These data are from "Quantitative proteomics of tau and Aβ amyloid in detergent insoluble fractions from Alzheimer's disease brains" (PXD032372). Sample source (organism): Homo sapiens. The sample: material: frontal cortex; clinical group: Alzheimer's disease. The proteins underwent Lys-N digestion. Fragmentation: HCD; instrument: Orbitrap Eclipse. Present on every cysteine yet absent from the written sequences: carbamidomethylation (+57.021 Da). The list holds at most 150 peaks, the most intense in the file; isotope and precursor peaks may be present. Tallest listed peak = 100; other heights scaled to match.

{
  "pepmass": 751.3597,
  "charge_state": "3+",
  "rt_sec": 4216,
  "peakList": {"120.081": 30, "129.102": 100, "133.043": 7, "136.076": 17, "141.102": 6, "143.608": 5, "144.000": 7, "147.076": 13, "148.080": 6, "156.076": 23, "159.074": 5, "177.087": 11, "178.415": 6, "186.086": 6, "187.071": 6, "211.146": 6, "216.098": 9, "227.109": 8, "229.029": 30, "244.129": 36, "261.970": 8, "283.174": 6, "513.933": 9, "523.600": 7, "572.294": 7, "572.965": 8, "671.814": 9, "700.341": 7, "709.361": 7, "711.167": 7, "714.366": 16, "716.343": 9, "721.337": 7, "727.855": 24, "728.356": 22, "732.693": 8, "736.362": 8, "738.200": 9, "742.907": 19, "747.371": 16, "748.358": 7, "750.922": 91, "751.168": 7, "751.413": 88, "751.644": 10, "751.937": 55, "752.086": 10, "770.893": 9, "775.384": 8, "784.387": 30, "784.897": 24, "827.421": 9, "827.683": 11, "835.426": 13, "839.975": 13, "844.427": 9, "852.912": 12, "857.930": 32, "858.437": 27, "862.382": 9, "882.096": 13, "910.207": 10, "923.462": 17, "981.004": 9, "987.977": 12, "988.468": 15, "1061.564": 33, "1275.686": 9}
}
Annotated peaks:
ion	m/z
y2 +SA	177.087
b8	862.382
b13^2+	727.855
b14^2+ +I	784.387
b15^2+ +F	857.930
b16^2+ +M	923.462
b17^2+ +E	987.977
y2-H2O	159.074
b14-H2O^2+	775.384
imm F	120.081
b13^2+ isotope	728.356
b15^2+ isotope	858.437
Likeliest peptide: KEEGEAFAREHGLIFMETSA, highly likely
Modifications: none
Monoisotopic mass: 2251.0579 Da
Error: -0.3 ppm
Backbone bonds with an ion: 7 of 19
From protein: Ras-related protein Rab-2A (RAB2A, P61019)